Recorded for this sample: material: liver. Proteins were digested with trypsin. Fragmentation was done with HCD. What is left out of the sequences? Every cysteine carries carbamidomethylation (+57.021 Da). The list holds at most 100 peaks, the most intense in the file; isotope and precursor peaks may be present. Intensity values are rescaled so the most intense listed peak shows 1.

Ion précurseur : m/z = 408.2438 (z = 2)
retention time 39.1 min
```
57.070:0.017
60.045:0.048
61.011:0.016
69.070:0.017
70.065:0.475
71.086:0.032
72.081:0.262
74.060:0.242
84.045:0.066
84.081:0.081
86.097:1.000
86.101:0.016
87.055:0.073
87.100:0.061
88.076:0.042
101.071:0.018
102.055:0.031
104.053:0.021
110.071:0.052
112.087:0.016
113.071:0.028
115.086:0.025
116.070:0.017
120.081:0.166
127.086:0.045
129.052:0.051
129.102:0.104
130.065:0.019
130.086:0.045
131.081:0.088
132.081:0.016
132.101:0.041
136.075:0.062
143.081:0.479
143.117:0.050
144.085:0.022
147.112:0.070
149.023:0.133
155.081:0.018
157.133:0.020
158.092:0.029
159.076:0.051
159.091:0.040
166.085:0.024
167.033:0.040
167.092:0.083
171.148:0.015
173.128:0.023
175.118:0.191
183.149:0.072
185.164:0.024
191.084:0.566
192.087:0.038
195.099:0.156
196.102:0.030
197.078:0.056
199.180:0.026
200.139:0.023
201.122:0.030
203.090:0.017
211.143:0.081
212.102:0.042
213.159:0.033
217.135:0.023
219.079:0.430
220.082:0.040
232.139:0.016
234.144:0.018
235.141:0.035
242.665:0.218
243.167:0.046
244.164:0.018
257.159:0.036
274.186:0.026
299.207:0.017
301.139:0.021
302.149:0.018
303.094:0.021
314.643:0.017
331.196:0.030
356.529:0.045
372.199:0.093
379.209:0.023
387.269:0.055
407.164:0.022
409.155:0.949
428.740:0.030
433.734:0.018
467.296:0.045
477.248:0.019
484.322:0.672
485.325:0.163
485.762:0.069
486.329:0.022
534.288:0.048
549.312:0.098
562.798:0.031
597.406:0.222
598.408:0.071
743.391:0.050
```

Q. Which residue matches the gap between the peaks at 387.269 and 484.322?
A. The gap amounts to 97.053; the matching residue is proline (P) at residue mass 97.053.

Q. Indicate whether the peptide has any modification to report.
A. Nope.

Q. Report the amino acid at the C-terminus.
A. R = arginine.

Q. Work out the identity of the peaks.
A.
- y1, 175.118
- y2, 274.186
- y3, 387.269
- y4, 484.322
- y4++, 242.665
- y5, 597.406
- y5++, 299.207
- b2, 219.079
- y1-NH3, 158.092
- y2-NH3, 257.159
- y4-NH3, 467.296
- a1, 60.045
- a2, 191.084
- LP-CO internal, 183.149
- LV-CO internal, 185.164
- LP internal, 211.143
- LV internal, 213.159
- P immonium, 70.065
- V immonium, 72.081
- L/I immonium, 86.097
- M immonium, 104.053
- R-NH3 immonium, 112.087
- L/I immonium M+1, 87.100
- a2 M+1, 192.087
- b2 M+1, 220.082
- y4++ M+1, 243.167
- y4 M+1, 485.325
- y4 M+2, 486.329
- y5 M+1, 598.408

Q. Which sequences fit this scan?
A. SMLPLVR
Probability correct: 95%

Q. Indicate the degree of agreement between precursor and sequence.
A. The calculated m/z equals 408.2440; accordingly, the error equals -0.5 ppm.